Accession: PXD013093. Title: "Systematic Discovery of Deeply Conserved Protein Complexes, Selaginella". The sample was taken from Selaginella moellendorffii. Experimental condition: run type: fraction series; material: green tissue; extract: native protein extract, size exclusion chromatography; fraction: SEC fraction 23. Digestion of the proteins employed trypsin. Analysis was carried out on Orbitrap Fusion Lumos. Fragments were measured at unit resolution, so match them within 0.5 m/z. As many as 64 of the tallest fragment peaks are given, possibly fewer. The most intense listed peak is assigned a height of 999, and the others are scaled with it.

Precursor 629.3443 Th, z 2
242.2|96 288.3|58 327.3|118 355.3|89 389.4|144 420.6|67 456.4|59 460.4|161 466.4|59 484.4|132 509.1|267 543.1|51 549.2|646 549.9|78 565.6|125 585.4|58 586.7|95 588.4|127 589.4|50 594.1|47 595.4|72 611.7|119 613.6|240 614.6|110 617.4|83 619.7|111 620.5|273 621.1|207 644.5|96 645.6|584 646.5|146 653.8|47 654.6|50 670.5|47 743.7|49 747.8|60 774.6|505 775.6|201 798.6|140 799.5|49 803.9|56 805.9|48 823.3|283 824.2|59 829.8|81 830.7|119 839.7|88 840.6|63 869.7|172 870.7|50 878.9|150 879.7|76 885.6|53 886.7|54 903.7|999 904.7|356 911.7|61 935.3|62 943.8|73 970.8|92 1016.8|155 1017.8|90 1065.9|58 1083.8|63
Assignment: AGLIEEGQATLR
How sure: 99%
PTMs: none
Formula: C53H92N16O19
Calculated mass: 1256.6725 Da
Precursor error: +1.3 ppm
Explained intensity: 67%
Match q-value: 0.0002
Identified fragments: {"b3+": 242.2, "y2+": 288.3, "a4+": 327.3, "b4+": 355.3, "y3+": 389.4, "a5+": 456.4, "y4+": 460.4, "b5-H2O+": 466.4, "b5+": 484.4, "y9++": 509.1, "y10++": 565.6, "y5+": 588.4, "y5+ isotope": 589.4, "y11++": 594.1, "b6-H2O+": 595.4, "b6+": 613.6, "b6+ isotope": 614.6, "precursor-H2O++": 620.5, "y6+": 645.6, "y6+ isotope": 646.5, "b7+": 670.5, "y7+": 774.6, "y7+ isotope": 775.6, "b8+": 798.6, "b8+ isotope": 799.5, "b9+": 869.7, "b9+ isotope": 870.7, "y8-H2O+": 885.6, "y8-NH3+": 886.7, "y8+": 903.7, "y8+ isotope": 904.7, "b10+": 970.8, "y9+": 1016.8, "y9+ isotope": 1017.8, "b11-H2O+": 1065.9, "b11+": 1083.8}